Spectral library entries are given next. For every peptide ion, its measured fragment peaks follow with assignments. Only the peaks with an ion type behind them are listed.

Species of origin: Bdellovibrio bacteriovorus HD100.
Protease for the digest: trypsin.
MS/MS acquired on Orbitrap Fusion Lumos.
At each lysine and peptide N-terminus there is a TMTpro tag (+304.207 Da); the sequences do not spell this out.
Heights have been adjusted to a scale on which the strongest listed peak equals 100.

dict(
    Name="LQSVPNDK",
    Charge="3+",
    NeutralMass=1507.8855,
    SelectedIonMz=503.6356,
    mz_values=np.array([212.102, 305.214, 327.129, 380.711, 389.224, 390.303, 418.298, 451.319, 546.356, 566.346, 605.393, 615.378, 633.388, 663.361, 680.388, 704.463, 714.444, 732.457, 760.415, 777.443]),
    intensity_values=np.array([15, 26, 9, 19, 44, 15, 64, 42, 52, 46, 19, 62, 100, 18, 61, 17, 9, 20, 5, 59]),
    assignment=["int. PN", "intact tag", "int. PND", "y_4-NH3++", "y_4++", "a_1", "b_1", "y_1", "b_2", "y_2", "a_3", "b_3-H2O", "b_3", "y_3-NH3", "y_3", "a_4", "b_4-H2O", "b_4", "y_4-NH3", "y_4"]
)
Probability: 99%

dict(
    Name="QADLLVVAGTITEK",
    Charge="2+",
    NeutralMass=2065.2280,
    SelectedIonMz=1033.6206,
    mz_values=np.array([433.271, 451.320, 619.337, 681.406, 732.421, 845.504, 944.571, 952.558, 1023.599, 1043.635, 1122.665]),
    intensity_values=np.array([32, 35, 100, 53, 60, 94, 81, 32, 45, 49, 44]),
    assignment=["b_1", "y_1", "b_3", "y_3", "b_4", "b_5", "b_6", "y_6", "y_7", "b_7", "y_8"]
)
Probability: 99%

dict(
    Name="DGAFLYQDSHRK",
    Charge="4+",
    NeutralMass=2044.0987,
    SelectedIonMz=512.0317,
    mz_values=np.array([120.081, 305.214, 416.257, 420.240, 451.319, 473.772, 477.262, 520.306, 537.801, 548.298, 610.817, 619.333, 667.372, 675.872, 695.367, 808.452, 1082.543]),
    intensity_values=np.array([56, 15, 32, 14, 57, 17, 61, 30, 47, 97, 6, 100, 25, 31, 71, 15, 12]),
    assignment=["immonium F", "intact tag", "y_4++", "b_1", "y_1", "y_5++", "b_2", "a_3", "y_6++", "b_3", "y_7-NH3++", "y_7++", "a_4", "y_8++", "b_4", "b_5", "b_7-NH3"]
)
Probability: 99%